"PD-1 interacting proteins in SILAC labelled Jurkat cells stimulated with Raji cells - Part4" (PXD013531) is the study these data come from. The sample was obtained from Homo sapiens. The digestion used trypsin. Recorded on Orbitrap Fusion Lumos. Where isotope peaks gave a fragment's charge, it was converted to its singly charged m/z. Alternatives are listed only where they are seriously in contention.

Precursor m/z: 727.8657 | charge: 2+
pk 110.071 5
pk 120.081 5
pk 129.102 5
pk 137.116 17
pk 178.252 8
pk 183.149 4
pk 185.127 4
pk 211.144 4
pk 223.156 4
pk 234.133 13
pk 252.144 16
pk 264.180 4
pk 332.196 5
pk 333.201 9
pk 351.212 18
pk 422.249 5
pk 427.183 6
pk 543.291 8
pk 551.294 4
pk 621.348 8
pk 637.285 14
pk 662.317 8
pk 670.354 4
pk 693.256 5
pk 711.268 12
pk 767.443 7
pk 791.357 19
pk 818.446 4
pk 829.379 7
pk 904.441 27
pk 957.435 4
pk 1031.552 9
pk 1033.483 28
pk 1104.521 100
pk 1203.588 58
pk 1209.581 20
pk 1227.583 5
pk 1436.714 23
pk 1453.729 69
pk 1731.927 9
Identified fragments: 185.127 y1, 332.196 y2, 662.317 y5, 791.357 y6, 904.441 y7, 1033.483 y8, 1104.521 y9, 1203.588 y10, 670.354 y11(2+), 252.144 b2, 351.212 b3, 422.249 b4, 551.294 b5, 234.133 b2-18, 333.201 b3-18, 120.081 F immonium
Sequences that fit:
* DK[Label:13C(6)15N(2)]VAELENSEFR[Label:13C(6)15N(4)] - very strong, 99%
Modifications: a heavy SILAC label on K2 and a heavy SILAC label on R12
Elemental formula: C49[13C]12H97N11[15N]6O23
Bonds covered: 9 of 11
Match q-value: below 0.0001
Protein: Lymphocyte function-associated antigen 3 (CD58, P19256)
Protein positions: 61-72
Neutral mass: 1453.717 Da